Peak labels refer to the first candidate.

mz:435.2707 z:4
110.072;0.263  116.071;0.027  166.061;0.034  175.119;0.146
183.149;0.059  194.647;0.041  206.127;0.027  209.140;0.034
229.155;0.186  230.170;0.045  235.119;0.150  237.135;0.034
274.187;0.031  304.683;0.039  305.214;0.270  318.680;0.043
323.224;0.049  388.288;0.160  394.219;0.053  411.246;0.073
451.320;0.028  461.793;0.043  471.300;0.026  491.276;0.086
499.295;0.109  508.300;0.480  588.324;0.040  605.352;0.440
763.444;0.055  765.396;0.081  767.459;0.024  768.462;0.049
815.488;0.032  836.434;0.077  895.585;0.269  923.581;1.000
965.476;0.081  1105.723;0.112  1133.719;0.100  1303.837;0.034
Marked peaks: 110.072 -> immonium H | 175.119 -> y1 | 206.127 -> y3^2+ | 209.140 -> int(HV-CO) | 235.119 -> int(PH) | 237.135 -> int(HV) | 274.187 -> y2 | 305.214 -> intact tag | 394.219 -> y3-NH3 | 411.246 -> y3 | 491.276 -> b2 | 508.300 -> y4 | 588.324 -> y5-NH3 | 605.352 -> y5 | 815.488 -> y7 | 895.585 -> a3 | 923.581 -> b3 | 1105.723 -> a5 | 1133.719 -> b5
Sequence: (tmtpro)-EGK(tmtpro)PLPPHVR, 0.99
Molecular formula: C67[13C]14H134N18[15N]4O19
Calculated mass: 1737.0547 Da
Explained intensity: 74%
Bond coverage: 7 of 9
Protein: Echinoderm microtubule-associated protein-like 2 (EML2, O95834)
Residues: 131-140
Protein's organism: Homo sapiens
Stretches of unproven order: E1-G2, P4-L5

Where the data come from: The biological source of the sample is Homo sapiens. Heart tissue reduced/alkylated (TCEP, chloroacetamide), SP3 Lys-C/trypsin digestion, TiO2 then Fe-NTA phosphopeptide enrichment, TMTpro labelling, high-pH reversed-phase fractionation into 12 fractions, nanoLC C18 on Q Exactive HF-X, DDA top15 HCD. The digest was prepared with trypsin. Instrument | Q Exactive HF-X. The software merged each recognised isotope cluster into one peak at charge 1.